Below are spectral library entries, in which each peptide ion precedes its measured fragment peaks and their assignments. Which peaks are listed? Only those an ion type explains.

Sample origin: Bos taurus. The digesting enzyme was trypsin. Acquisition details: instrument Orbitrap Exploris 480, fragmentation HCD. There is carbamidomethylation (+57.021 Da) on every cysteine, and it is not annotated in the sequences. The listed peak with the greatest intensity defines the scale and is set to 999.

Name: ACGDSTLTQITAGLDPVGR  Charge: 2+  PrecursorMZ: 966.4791
133.04 37 Imm-C(cam)
175.12 43 y1
204.08 54 a2
232.07 169 b2
232.14 104 y2
289.10 39 b3
333.09 149 internal CGD
404.12 139 b4
411.23 32 y4-NH3
420.12 38 internal CGDS
428.26 999 y4
491.15 43 b5
543.29 137 y5
574.19 62 b6-H2O
592.20 48 b6
656.37 42 y6
677.29 42 a7
687.28 60 b7-H2O
705.29 57 b7
713.39 294 y7
784.43 249 y8
788.32 61 b8-H2O
806.33 42 b8
885.48 708 y9
916.38 55 b9-H2O
934.39 51 b9
998.56 404 y10
1047.48 44 b10
1109.60 77 y11-NH3
1126.62 380 y11
1227.67 734 y12
1340.75 288 y13
1441.80 141 y14
1528.83 100 y15
1700.88 92 y17
ID confidence: near certain

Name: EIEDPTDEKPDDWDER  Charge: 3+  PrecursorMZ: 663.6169
171.11 84 internal PT-CO
175.12 214 y1
199.07 77 internal TD-H2O
199.11 73 internal PT
215.14 710 a2
217.08 130 internal TD
225.12 172 b2-H2O
227.07 98 internal ED-H2O
243.13 109 b2
245.08 155 internal ED
296.12 82 internal DPT-H2O
304.16 471 y2
314.13 138 internal DPT
443.18 153 internal EDPT
530.74 59 y8(2+)
571.27 116 internal PTDEK
595.26 64 y9(2+)
605.27 161 y4
652.77 67 y10(2+)
703.30 163 y11(2+)
720.29 157 y5
742.82 72 y12-H2O(2+)
751.82 500 y12(2+)
809.34 72 y13(2+)
873.86 60 y14(2+)
932.37 999 y7
1060.47 130 y8
1189.51 91 y9
1304.54 68 y10
ID confidence: near certain

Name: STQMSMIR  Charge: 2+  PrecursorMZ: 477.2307
158.09 40 y1-NH3
161.09 370 a2
171.08 299 b2-H2O
175.12 345 y1
189.09 193 b2
212.10 64 internal TQ-H2O
219.08 49 internal MS
230.11 56 internal TQ
271.18 96 y2-NH3
288.20 156 y2
299.13 119 b3-H2O
317.14 45 b3
374.19 328 y6-H2O(2+)
419.24 134 y3
506.27 727 y4
619.31 45 y5-H2O
637.32 999 y5
747.36 80 y6-H2O
748.35 328 y6-NH3
765.37 739 y6
ID confidence: near certain

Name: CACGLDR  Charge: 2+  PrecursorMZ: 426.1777
112.09 243 Imm-R-NH3
133.04 671 a1
158.09 189 y1-NH3
175.12 976 y1
204.08 784 a2
232.08 226 b2
460.25 513 y4
620.28 999 y5
691.32 378 y6
ID confidence: near certain